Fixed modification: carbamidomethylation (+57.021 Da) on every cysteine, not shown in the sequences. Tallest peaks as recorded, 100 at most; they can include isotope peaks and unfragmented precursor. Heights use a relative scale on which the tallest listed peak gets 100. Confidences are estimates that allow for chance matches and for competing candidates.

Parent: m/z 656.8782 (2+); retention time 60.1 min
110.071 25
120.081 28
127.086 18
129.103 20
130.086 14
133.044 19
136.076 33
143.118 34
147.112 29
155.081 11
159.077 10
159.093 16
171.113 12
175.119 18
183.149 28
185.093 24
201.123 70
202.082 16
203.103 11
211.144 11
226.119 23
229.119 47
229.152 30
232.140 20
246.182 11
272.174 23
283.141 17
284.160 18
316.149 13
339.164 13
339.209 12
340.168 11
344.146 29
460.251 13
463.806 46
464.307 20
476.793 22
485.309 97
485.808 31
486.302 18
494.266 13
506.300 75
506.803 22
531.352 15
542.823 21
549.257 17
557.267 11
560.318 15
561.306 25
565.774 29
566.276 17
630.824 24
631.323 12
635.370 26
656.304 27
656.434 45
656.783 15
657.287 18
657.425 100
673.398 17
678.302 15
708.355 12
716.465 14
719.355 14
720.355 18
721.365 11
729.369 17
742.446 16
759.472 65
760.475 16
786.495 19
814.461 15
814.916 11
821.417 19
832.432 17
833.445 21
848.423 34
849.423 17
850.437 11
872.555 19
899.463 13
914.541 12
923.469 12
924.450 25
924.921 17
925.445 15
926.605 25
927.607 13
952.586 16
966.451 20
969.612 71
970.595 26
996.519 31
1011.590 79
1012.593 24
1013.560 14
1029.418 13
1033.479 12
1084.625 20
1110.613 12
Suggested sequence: DLDPIGK[+43.0058]ATLVK
Posterior probability: 0.90
Mods: carbamylation on K7; Chemical formula: C58H101N15O19; Calculated mass: 1311.7398 Da; Backbone bonds with an ion: 7 of 11; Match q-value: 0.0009; Protein: Programmed cell death 6-interacting protein (PDCD6IP, Q8WUM4); Position in protein: 328-339; Organism: Homo sapiens; Observed mass: 1311.742 Da; Residues the ladder does not order: D1-L2, G6-K7, A8-L10
Fragment ions: 147.112 y1, 246.182 y2, 531.352 y5, 759.472 y7, 872.555 y8, 969.612 y9, 485.309 y9 2+, 542.823 y10 2+, 229.119 b2, 344.146 b3, 129.103 y1-H2O, 130.086 y1-NH3, 229.152 y2-NH3, 742.446 y7-NH3, 952.586 y9-NH3, 476.793 y9-NH3 2+, 201.123 a2, 316.149 a3, 485.808 y9 2+ M+1, 760.475 y7 M+1

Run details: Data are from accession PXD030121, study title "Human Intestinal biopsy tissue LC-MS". Sampled organism(s): Homo sapiens. Sample details: material: colon biopsy tissue; clinical group: severe ulcerative colitis; treatment: none (no infliximab history). Proteins were cut into peptides with trypsin. The fragmentation method was HCD, and the measurements were made on Orbitrap Exploris 480.